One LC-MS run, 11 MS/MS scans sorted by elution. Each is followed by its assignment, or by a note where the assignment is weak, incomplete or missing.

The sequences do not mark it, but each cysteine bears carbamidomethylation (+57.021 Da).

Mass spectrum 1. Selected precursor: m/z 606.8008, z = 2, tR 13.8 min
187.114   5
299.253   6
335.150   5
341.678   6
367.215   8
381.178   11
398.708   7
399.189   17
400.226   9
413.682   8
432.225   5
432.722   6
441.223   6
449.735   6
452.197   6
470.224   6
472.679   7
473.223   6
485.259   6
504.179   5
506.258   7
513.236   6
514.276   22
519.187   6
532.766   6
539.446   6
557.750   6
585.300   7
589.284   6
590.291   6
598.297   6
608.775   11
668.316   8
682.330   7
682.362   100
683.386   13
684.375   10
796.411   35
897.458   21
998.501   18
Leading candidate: DVTTNPANGAPR (prob. 0.99)
Peak annotations: 398.708 (y8^2+), 399.189 (b4-18), 400.226 (y4), 513.236 (b5-18), 514.276 (y5), 585.300 (y6), 598.297 (p-17^2+), 682.362 (y7), 796.411 (y8), 897.458 (y9), 998.501 (y10)

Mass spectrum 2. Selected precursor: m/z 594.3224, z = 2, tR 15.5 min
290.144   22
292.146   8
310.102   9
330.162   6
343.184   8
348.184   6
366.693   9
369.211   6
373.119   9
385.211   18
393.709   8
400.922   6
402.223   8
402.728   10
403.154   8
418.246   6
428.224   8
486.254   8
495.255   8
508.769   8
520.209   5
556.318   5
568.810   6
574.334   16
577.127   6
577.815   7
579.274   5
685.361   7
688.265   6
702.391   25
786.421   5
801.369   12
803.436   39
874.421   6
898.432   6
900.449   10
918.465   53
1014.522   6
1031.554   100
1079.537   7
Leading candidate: GVLDTQGVKN(deam)R (prob. 0.99)
Peak annotations: 290.144 (y2), 343.184 (y6-17^2+), 385.211 (b4), 393.709 (y7-17^2+), 402.223 (y7^2+), 418.246 (y3), 486.254 (b5), 574.334 (y5), 685.361 (y6-17), 702.391 (y6), 786.421 (y7-17), 803.436 (y7), 900.449 (y8-18), 918.465 (y8), 1014.522 (y9-17), 1031.554 (y9)

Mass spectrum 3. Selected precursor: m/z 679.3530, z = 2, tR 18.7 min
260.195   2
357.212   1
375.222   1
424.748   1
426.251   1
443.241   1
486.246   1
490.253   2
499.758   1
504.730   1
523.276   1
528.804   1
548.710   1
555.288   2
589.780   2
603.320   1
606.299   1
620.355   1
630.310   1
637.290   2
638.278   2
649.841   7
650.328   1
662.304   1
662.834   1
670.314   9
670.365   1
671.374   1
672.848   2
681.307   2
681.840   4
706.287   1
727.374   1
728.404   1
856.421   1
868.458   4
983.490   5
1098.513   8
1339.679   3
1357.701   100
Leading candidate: RAPTEAELN(deam)DLK (prob. 0.99)
Peak annotations: 260.195 (y2), 357.212 (y3-18), 375.222 (y3), 426.251 (b4), 490.253 (y4), 555.288 (b5), 606.299 (b11^2+), 868.458 (b8), 983.490 (b9), 1098.513 (b10), 1357.701 (p)

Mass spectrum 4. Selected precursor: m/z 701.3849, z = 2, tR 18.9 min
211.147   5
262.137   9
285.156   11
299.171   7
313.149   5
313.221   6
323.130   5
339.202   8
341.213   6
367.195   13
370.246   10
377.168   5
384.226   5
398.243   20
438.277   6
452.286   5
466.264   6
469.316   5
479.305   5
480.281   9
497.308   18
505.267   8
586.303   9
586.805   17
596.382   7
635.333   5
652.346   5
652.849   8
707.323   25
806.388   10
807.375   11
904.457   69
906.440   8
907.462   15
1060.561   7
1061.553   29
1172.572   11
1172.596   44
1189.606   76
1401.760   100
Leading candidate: VLQGVVVSDKN(deam)DK (prob. 0.98)
Peak annotations: 262.137 (y2), 285.156 (internal-QGV), 299.171 (internal-LQG), 313.221 (a3), 341.213 (b3), 370.246 (a4), 377.168 (y3), 384.226 (internal-QGVV), 398.243 (b4), 469.316 (a5), 479.305 (b5-18), 480.281 (b5-17), 497.308 (b5), 505.267 (y4), 586.303 (y11-18^2+), 586.805 (y11-17^2+), 596.382 (b6), 707.323 (y6), 806.388 (y7), 1061.553 (y10), 1172.572 (y11-17), 1189.606 (y11), 1401.760 (p)

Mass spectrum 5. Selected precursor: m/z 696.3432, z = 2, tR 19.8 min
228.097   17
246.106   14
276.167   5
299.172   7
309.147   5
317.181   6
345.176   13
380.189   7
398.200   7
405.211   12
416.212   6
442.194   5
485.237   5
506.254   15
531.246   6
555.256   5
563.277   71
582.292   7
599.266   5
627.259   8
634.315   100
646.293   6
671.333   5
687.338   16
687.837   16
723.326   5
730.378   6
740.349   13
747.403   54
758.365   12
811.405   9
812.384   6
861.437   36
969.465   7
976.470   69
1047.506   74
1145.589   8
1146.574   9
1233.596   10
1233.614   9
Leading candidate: SASVADNLAGTETR (prob. 0.99)
Peak annotations: 228.097 (b3-18), 246.106 (b3), 276.167 (y2), 299.172 (internal-NLA), 317.181 (a4), 345.176 (b4), 398.200 (b5-18), 405.211 (y3), 416.212 (b5), 506.254 (y4), 531.246 (b6), 563.277 (y5), 634.315 (y6), 687.338 (p-18^2+), 687.837 (p-17^2+), 730.378 (y7-17), 740.349 (b8-18), 747.403 (y7), 758.365 (b8), 811.405 (b9-18), 812.384 (b9-17), 861.437 (y8), 969.465 (b11-18), 976.470 (y9), 1047.506 (y10), 1146.574 (y11), 1233.614 (y12)

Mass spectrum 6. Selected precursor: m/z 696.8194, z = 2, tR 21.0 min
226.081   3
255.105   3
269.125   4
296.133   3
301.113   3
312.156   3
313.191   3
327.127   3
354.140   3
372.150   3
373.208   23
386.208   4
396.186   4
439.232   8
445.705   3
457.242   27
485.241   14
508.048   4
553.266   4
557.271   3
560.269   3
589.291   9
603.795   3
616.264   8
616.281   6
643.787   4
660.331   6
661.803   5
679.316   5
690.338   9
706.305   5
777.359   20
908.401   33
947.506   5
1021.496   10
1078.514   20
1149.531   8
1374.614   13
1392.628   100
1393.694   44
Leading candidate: AN(deam)GAGIMSTTDPEK (prob. 0.98)
Peak annotations: 226.081 (b3-18), 354.140 (b5-18), 372.150 (b5), 373.208 (y3), 445.705 (y8-18^2+), 457.242 (a6), 485.241 (b6), 589.291 (y5), 603.795 (y12^2+), 616.281 (b7), 690.338 (y6), 777.359 (y7), 908.401 (y8), 1021.496 (y9), 1078.514 (y10), 1149.531 (y11)

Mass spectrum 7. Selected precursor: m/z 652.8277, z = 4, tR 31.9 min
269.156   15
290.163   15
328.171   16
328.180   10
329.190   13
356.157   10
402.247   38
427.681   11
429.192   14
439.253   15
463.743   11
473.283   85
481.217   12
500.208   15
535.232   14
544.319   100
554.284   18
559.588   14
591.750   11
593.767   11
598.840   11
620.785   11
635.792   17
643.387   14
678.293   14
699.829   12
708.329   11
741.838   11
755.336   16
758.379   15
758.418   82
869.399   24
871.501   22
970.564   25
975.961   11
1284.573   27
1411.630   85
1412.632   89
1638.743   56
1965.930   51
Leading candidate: VN(deam)AGPNHQHEAQQPEVLDVAALNR (prob. 0.45); else VNAGPN(deam)HQHEAQQPEVLDVAALNR (prob. 0.20); else VNAGPNHQHEAQ(deam)QPEVLDVAALNR (prob. 0.10); else VNAGPNHQ(deam)HEAQQPEVLDVAALNR (prob. 0.05)
Positional isomers that this scan does not fully resolve.
Peak annotations (top candidate): 402.247 (y3), 439.253 (internal-PEVL), 473.283 (y4), 544.319 (y5), 554.284 (internal-PEVLD), 598.840 (y11^2+), 643.387 (y6), 755.336 (b14^2+), 758.418 (y7), 869.399 (b16^2+), 871.501 (y8), 970.564 (y9), 1284.573 (b12), 1412.632 (b13), 1638.743 (b15), 1965.930 (b18)

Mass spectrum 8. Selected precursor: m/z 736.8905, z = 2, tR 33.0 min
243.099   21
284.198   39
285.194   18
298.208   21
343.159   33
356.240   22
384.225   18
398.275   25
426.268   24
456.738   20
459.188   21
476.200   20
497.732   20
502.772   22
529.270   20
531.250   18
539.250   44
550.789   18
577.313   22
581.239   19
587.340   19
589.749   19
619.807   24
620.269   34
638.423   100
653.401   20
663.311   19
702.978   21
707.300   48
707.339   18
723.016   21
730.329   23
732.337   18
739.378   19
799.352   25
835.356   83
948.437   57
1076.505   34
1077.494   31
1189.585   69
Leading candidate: AVLLQLQSN(deam)DQSR (prob. 0.60); else AVLLQLQSNDQ(deam)SR (prob. 0.35)
Positional isomers that this scan does not fully resolve.
Peak annotations (top candidate): 284.198 (b3), 620.269 (y5), 638.423 (b6), 707.300 (y6), 835.356 (y7), 948.437 (y8), 1076.505 (y9), 1189.585 (y10)

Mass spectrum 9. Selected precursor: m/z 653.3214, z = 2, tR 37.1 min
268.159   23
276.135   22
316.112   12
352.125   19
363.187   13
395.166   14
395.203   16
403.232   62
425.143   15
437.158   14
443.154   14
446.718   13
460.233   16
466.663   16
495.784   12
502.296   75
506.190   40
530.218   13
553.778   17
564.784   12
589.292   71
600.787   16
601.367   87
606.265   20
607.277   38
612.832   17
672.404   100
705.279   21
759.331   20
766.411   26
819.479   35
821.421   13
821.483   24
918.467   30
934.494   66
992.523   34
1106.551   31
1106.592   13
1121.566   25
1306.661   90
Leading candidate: AGAN(deam)GDFAVVLDR (prob. 0.85)
Peak annotations: 403.232 (y3), 502.296 (y4), 553.778 (y10^2+), 589.292 (y11^2+), 601.367 (y5), 672.404 (y6), 705.279 (b8), 819.479 (y7), 934.494 (y8), 1106.551 (y10)

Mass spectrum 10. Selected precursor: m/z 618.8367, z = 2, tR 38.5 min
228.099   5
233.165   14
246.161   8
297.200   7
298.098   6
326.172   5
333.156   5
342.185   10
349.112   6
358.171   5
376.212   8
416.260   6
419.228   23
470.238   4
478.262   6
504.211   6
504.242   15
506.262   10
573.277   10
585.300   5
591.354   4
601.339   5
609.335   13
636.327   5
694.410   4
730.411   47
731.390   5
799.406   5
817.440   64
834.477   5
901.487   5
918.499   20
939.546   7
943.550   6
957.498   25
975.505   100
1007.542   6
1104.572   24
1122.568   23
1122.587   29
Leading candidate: IFGTSLIEEAR via the M+1 peak (prob. 0.99)
Peak annotations: 233.165 (a2), 246.161 (y2), 358.171 (y3-17), 419.228 (b4), 504.242 (y4), 506.262 (b5), 601.339 (b6-18), 609.335 (p-18^2+), 730.411 (y6), 817.440 (y7), 918.499 (y8), 957.498 (y9-18), 975.505 (y9), 1104.572 (y10-18), 1122.587 (y10)

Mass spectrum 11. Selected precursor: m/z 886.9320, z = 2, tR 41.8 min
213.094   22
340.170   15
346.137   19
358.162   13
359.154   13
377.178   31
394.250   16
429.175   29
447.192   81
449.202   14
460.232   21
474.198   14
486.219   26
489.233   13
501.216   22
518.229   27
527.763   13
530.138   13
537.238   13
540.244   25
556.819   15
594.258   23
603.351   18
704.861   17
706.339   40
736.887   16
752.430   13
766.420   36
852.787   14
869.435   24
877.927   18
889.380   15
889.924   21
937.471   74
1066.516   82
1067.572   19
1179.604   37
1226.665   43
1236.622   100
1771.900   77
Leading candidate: DFTTAGLEGNLLYDSR via the M+1 peak (prob. 0.99)
Peak annotations: 346.137 (b3-18), 377.178 (y3), 447.192 (b4-18), 460.232 (y8-18^2+), 518.229 (b5-18), 540.244 (y4), 704.861 (y13^2+), 706.339 (b7), 766.420 (y6), 877.927 (p-17^2+), 937.471 (y8), 1066.516 (y9), 1179.604 (y10), 1236.622 (y11)

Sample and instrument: Organism: Brucella abortus. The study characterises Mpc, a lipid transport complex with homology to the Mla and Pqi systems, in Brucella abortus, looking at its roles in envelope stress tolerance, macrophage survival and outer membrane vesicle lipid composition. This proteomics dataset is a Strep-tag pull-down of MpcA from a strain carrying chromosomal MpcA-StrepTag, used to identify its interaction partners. Recorded for this sample: material: cell lysate; extract: Strep-tag affinity pull-down of MpcA (MagStrep XT beads). Protease used: trypsin. The instrument in this experiment was timsTOF Pro.